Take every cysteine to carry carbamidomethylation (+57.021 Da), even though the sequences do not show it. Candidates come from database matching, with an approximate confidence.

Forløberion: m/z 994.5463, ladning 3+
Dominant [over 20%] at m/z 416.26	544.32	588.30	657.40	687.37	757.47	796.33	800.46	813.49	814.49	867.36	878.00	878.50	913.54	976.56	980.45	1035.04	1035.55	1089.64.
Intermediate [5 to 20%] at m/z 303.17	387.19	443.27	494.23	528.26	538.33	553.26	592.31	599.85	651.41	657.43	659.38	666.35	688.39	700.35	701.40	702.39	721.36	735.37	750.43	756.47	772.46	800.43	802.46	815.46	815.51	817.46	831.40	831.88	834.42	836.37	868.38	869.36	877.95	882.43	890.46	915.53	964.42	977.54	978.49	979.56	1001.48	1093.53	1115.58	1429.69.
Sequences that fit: {"IIPVDIYVPGCPPSAEALLYGVLQLQR": 0.99}
Modified residues: only the fixed ones; Monoisotopic mass: 2980.6096 Da; Mass error: +2.5 ppm; Matched intensity: 58%; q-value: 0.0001; Order not fixed by the main ion series: I1-D5, P9-C11, P12-L18, Q26-R27
Fragment matches: 303.17: y2, 416.26: y3, 544.32: y4, 657.40: y5, 756.47: y6, 813.49: y7, 976.56: y8, 1089.64: y9, 878.00: y16++, 1035.04: y19++, 538.33: b5, 651.41: b6, 814.49: b7, 913.54: b8, 553.26: PPSAEA internal, 588.30: PVDIY internal, 687.37: PVDIYV internal, 878.50: y16++ M+1, 1035.55: y19++ M+1

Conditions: Derived from Adineta vaga. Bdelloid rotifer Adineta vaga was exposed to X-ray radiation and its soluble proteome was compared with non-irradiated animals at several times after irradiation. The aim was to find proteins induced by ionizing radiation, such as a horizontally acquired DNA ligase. Conditions of this sample: material: whole animal soluble protein extract. The enzyme used for digestion was trypsin. Tandem mass spectra were obtained on timsTOF Pro.